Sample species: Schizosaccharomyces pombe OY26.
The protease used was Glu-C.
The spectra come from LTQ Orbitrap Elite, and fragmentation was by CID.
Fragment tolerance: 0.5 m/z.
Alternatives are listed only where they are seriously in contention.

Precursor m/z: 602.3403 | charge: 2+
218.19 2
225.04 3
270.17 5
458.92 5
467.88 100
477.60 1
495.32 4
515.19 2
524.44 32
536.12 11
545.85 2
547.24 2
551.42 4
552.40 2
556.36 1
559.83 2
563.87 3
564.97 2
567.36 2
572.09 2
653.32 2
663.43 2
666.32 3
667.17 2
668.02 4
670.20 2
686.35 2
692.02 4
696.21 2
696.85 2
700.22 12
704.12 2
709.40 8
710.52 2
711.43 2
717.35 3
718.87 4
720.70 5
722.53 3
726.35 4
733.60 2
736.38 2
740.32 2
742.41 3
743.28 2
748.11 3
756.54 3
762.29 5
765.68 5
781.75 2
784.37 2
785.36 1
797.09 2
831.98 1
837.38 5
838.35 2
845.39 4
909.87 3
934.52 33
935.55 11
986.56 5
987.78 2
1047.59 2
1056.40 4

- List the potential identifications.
  GVLPGAGTSFVKA 0.99

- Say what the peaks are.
  218.19,y2
270.17,b3
467.88,y10^2+
495.32,b6
524.44,y11^2+
551.42,y5
653.32,b8
709.40,y7
710.52,y7 isotope
722.53,b9-18
837.38,y9
838.35,y9 isotope
934.52,y10
935.55,y10 isotope
986.56,b11

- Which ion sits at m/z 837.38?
  mz=837.38; ion=y9; description=the last 9 residues (GAGTSFVKA), charge 1+

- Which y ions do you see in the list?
  y2, y5, y7, y9, y10 and y11.

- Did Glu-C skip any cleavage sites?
  None.